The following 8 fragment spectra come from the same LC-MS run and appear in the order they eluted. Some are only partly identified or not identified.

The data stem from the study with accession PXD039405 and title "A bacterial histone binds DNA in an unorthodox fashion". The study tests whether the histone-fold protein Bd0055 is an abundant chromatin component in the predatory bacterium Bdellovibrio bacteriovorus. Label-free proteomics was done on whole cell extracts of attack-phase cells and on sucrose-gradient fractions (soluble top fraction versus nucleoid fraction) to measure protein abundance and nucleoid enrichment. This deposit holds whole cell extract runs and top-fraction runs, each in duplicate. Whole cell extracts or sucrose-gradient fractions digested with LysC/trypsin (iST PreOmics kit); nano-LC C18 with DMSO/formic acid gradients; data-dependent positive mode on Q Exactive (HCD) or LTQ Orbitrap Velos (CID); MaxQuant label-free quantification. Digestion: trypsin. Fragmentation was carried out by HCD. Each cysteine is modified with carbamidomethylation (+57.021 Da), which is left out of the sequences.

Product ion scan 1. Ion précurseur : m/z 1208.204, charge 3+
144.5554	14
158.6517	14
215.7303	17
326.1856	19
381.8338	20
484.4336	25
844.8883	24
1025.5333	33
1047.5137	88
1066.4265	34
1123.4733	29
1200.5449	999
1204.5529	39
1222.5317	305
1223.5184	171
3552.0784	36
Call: no reliable match
Precursor neutral mass: 3621.590 Da

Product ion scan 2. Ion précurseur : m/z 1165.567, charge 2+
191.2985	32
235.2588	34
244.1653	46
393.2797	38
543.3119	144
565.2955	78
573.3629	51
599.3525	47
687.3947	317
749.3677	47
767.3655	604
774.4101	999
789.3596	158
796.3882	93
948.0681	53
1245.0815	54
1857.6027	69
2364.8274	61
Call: not identified
Precursor neutral mass: 2329.119 Da

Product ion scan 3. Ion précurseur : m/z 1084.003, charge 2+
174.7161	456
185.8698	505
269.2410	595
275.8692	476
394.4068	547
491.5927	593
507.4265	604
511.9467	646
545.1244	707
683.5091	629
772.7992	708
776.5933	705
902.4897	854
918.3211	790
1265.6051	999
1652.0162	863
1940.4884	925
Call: no confident match
Precursor neutral mass: 2165.991 Da

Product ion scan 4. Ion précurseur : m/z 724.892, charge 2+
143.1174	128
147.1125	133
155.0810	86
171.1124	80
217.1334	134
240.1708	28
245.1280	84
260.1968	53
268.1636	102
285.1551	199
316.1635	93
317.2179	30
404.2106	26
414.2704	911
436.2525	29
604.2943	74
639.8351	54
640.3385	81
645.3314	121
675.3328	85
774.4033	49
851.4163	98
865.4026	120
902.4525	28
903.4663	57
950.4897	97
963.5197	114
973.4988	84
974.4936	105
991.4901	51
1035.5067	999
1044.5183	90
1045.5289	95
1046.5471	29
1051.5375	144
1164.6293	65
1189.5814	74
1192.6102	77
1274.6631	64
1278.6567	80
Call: unknown
Precursor neutral mass: 1447.769 Da
Some peaks fit a peptide that may have been co-isolated: GTPFAAQVAAEDAAK/2 at m/z 723.87, with 147.1125 y1+, 404.2106 y4+, 604.2943 y6+, 675.3328 y7+, 774.4033 y8+, 902.4525 y9+, 973.4988 y10+

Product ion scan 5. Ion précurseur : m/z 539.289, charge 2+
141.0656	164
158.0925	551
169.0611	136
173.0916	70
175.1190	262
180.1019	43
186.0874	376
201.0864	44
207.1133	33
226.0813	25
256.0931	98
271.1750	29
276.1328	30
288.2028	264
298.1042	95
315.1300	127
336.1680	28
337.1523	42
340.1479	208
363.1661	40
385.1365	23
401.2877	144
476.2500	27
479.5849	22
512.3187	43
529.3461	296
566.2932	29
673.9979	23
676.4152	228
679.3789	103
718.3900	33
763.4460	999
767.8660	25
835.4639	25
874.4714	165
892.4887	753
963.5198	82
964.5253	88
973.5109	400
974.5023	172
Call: NAEYLQALR
Certainty: tentative
Precursor neutral mass: 1076.563 Da
Peak assignments: 763.4460 y6+, 892.4887 y7+, 158.0925 a2+, 186.0874 b2+, 288.2028 y2+, 175.1190 y1+, 874.4714 y7-H2O+, 169.0611 b2-NH3+, 315.1300 b3+, 298.1042 b3-NH3+, 964.5253 y8+ 13C, 963.5198 y8+, 173.0916 int. AE-CO, 201.0864 int. AE, 271.1750 y2-NH3+, 476.2500 int. YLQA

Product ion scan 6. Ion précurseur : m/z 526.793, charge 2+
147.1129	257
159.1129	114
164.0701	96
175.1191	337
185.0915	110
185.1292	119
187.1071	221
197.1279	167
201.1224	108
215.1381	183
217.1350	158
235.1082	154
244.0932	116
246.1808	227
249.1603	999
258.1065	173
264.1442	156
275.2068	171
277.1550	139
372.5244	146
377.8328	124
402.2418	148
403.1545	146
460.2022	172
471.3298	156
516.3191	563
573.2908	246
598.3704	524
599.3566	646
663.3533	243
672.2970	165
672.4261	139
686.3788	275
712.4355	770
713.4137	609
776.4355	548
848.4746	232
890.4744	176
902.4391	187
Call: YLLM(+15.99)VLER
Certainty: fair
Precursor neutral mass: 1051.571 Da
Peak assignments: 249.1603 a2+, 712.4355 y6-CH4SO+, 599.3566 y5-CH4SO+, 516.3191 y4+, 776.4355 y6+, 175.1191 y1+, 663.3533 y5+, 277.1550 b2+

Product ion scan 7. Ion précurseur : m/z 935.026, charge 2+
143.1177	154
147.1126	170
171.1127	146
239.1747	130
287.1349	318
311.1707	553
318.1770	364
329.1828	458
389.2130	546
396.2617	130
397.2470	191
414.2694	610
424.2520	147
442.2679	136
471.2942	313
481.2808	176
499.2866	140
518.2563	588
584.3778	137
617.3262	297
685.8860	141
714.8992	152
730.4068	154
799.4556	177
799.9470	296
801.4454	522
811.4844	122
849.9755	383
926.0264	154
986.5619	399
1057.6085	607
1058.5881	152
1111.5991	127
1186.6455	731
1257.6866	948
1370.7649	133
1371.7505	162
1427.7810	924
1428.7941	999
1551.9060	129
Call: NLTLKASVPSLQVEVDR
Certainty: tentative
Precursor neutral mass: 1868.037 Da
Peak assignments: 1428.7941 y13+ 13C, 1427.7810 y13+, 414.2694 a4+, 518.2563 y4+, 311.1707 b3-H2O+, 389.2130 y3+, 329.1828 b3+, 617.3262 y5+, 397.2470 int. VPSL, 926.0264 precursor-H2O++, 424.2520 b4-H2O+, 442.2679 b4+

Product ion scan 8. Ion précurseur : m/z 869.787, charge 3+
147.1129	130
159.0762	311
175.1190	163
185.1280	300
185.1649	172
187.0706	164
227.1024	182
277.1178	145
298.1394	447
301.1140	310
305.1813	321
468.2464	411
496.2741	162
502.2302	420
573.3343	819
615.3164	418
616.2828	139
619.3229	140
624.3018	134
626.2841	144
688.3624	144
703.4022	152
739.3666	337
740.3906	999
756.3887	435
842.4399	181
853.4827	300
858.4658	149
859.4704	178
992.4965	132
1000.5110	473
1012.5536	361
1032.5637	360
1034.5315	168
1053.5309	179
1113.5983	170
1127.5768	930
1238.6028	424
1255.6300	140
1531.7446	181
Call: VIDSGNGIPEAIAEQIM(+15.99)LPFFTTK
Certainty: good
Calculated mass: 2606.3302 Da | Precursor neutral mass: 2606.339 Da
Peak assignments: 740.3906 y6+, 1000.5110 y8+, 298.1394 int. PEA, 756.3887 b8+, 739.3666 b8-NH3+, 853.4827 y7+, 1053.5309 b11+, 185.1649 a2+, 1113.5983 y9+, 496.2741 y4+, 626.2841 b7-NH3+, 147.1129 y1+